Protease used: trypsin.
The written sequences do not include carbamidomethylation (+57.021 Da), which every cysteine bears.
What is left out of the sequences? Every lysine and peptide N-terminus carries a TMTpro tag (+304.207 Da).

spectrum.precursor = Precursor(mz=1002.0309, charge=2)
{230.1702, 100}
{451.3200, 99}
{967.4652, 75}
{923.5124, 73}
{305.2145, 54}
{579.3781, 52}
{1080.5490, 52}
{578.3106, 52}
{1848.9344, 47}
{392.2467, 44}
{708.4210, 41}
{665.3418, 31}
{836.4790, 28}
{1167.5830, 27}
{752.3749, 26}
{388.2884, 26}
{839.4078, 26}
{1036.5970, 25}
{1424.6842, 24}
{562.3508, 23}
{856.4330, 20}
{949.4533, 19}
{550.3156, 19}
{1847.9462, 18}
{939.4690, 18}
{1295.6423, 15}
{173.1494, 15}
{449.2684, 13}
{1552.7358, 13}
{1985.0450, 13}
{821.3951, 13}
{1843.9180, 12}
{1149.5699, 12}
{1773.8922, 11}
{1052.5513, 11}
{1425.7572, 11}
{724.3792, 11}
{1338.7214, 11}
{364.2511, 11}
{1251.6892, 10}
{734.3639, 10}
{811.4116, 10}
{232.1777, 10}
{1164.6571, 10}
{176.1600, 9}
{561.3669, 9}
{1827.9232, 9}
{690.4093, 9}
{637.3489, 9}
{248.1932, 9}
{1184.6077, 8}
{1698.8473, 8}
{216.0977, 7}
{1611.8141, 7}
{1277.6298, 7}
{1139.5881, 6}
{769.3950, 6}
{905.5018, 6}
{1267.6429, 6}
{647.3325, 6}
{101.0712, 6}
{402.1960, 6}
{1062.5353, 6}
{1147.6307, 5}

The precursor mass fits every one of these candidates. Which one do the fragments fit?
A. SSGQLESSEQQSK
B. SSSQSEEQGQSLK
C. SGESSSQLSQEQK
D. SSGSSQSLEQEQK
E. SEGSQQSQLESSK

Best fit: C
For the b and y ions, the match counts are 6 for A, 4 for B, 23 for C, 10 for D and 8 for E.

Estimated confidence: confident
Fragment annotation: [(451.3200, "y1"), (967.4652, "b7"), (923.5124, "y5"), (305.2145, "cleaved tag"), (579.3781, "y2"), (1080.5490, "b8"), (578.3106, "b3"), (392.2467, "b1"), (708.4210, "y3"), (665.3418, "b4"), (836.4790, "y4"), (1167.5830, "b9"), (752.3749, "b5"), (839.4078, "b6"), (1036.5970, "y6"), (1424.6842, "b11"), (562.3508, "y2-NH3"), (949.4533, "b7-H2O"), (550.3156, "a3"), (939.4690, "a7"), (1295.6423, "b10"), (449.2684, "b2"), (1552.7358, "b12"), (821.3951, "b6-H2O"), (1149.5699, "b9-H2O"), (1052.5513, "a8"), (1425.7572, "y10"), (724.3792, "a5"), (1338.7214, "y9"), (364.2511, "a1"), (1251.6892, "y8"), (734.3639, "b5-H2O"), (811.4116, "a6"), (1164.6571, "y7"), (561.3669, "y2-H2O"), (690.4093, "y3-H2O"), (637.3489, "a4"), (216.0977, "int SQ"), (1611.8141, "y12"), (1277.6298, "b10-H2O"), (1139.5881, "a9"), (769.3950, "y11-NH3 2+"), (905.5018, "y5-H2O"), (1267.6429, "a10"), (647.3325, "b4-H2O"), (101.0712, "immonium Q"), (1062.5353, "b8-H2O"), (1147.6307, "y7-NH3")]